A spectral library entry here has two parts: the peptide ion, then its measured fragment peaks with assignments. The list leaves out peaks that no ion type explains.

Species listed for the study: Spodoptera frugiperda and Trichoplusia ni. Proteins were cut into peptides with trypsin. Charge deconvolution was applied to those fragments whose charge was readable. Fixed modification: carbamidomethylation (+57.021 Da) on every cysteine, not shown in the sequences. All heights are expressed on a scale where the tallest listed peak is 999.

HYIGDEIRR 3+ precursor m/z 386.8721
136.076 999 imm Y
175.119 245 y1
222.656 143 y3 2+
273.134 171 a2
278.171 25 y4-H2O 2+
301.130 146 b2
314.194 29 y2-NH3
429.744 120 y7 2+
573.348 193 y4
728.371 117 y6-NH3
745.403 71 y6
1021.546 339 y8
Confidence: very high, 99%

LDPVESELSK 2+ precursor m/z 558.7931
129.102 999 y1-H2O
130.086 116 y1-NH3
147.113 192 y1
201.123 207 a2
216.134 41 y2-H2O
229.118 136 b2
234.145 157 y2
312.154 35 internal-DPV
326.171 107 b3
328.114 50 internal-ESE-H2O
330.165 31 internal-SEL
346.124 64 internal-ESE
347.229 107 y3
413.203 45 internal-PVES
441.197 26 internal-DPVE
459.209 29 internal-ESEL
476.271 31 y4
542.244 86 internal-PVESE
563.306 153 y5
655.328 48 internal-PVESEL
674.334 105 y6-H2O
692.345 494 y6
791.413 315 y7
870.455 43 y8-H2O
888.467 571 y8
Confidence: very high, 99%

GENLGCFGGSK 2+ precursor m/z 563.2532
120.081 22 imm F
129.102 16 y1-H2O
147.113 61 y1
159.076 152 a2
187.072 267 b2
200.139 110 internal-NL-CO
228.133 37 internal-NL
234.146 24 y2
273.119 24 a3
291.167 65 y3
301.115 273 b3
348.189 147 y4
495.253 132 y5
655.286 173 y6
694.291 21 y7-H2O
712.310 999 y7
825.389 238 y8
922.410 101 y9-NH3
939.435 237 y9
Confidence: very high, 99%

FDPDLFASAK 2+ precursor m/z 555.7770
120.081 88 imm F
129.103 16 y1-H2O
147.113 26 y1
235.107 92 a2
263.103 85 b2
305.182 18 y3
326.171 22 internal-PDL
376.220 27 y4
523.288 60 y5
636.373 69 y6
751.399 128 y7
830.441 27 y8-H2O
848.452 999 y8
963.480 58 y9
Confidence: very high, 99%

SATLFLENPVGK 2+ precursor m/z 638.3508
120.081 30 imm F
131.082 83 a2
147.113 13 y1
159.077 116 b2
169.134 35 internal-PV-CO
186.124 16 y2-H2O
187.145 150 internal-TL-CO
197.129 29 internal-PV
204.135 125 y2
215.139 71 internal-TL
216.098 17 internal-EN-CO
232.130 19 a3
233.165 53 internal-LF-CO
242.114 248 b3-H2O
244.093 17 internal-EN
260.124 267 b3
261.160 57 internal-LF
303.204 20 y3
311.172 30 internal-NPV
344.200 18 internal-TLF-H2O
345.214 31 a4
355.198 164 b4-H2O
357.177 29 internal-LEN
362.209 27 internal-TLF
373.209 49 b4
382.246 28 y4-H2O
390.203 16 internal-FLE
400.256 351 y4
440.214 15 internal-ENPV
492.283 20 a5
497.276 32 y5-NH3
502.268 55 b5-H2O
504.246 34 internal-FLEN
514.300 182 y5
520.279 27 b5
615.350 20 b6-H2O
625.327 50 y6-H2O
643.342 283 y6
756.426 518 y7
858.438 21 b8-H2O
885.484 17 y8-H2O
886.475 28 y8-NH3
903.496 999 y8
1016.580 229 y9
1099.617 28 y10-H2O
1117.628 100 y10
Confidence: very high, 99%